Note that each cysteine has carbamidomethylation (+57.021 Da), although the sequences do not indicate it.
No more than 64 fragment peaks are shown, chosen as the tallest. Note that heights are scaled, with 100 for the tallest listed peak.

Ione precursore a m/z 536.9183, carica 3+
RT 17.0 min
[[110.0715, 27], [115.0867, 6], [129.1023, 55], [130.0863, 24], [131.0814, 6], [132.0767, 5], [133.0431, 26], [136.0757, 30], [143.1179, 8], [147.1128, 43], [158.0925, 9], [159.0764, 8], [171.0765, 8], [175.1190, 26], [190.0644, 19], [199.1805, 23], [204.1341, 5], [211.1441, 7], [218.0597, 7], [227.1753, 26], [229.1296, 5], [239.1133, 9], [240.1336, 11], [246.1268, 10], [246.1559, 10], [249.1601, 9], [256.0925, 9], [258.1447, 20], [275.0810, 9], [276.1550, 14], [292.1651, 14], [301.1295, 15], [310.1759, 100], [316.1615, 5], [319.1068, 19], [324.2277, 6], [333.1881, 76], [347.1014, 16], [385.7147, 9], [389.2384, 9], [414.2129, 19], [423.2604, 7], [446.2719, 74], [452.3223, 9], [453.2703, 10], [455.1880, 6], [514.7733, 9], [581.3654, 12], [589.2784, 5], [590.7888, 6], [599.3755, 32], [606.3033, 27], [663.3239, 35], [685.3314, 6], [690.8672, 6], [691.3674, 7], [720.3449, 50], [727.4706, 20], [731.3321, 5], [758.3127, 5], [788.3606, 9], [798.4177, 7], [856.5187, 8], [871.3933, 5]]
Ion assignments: Imm-H (110.0715), Imm-C(cam) (133.0431), Imm-Y (136.0757), y1-17 (158.0925), y1 (175.1190), y2-17 (229.1296), y2 (246.1559), a2 (249.1601), int. GGC (275.0810), y3-17 (316.1615), y3 (333.1881), b3 (414.2129), y4 (446.2719), int. HTTD (455.1880), y5-17 (589.2784), y5 (606.3033), y6 (663.3239), y7 (720.3449), b6 (731.3321), b7 (788.3606), b8-18 (871.3933)
Proposed sequence: IYHTTDGTGGCISAR
Confidence in the match: 99%
Chemical formula: C66H105N21O24S
Mass error: -1.9 ppm
Intensity explained: 42%
Bonds covered: 10 of 14
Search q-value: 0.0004
Protein: Mucin-5AC (MUC5AC, P98088)
Position in protein: 1290-1304
Precursor neutral mass: 1607.733 Da
Cleavage: one end was not made by the enzyme

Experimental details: The sample was sourced from Homo sapiens. Sample conditions: material: sputum. The sample was digested using trypsin. Mass spectrometer: Q Exactive HF.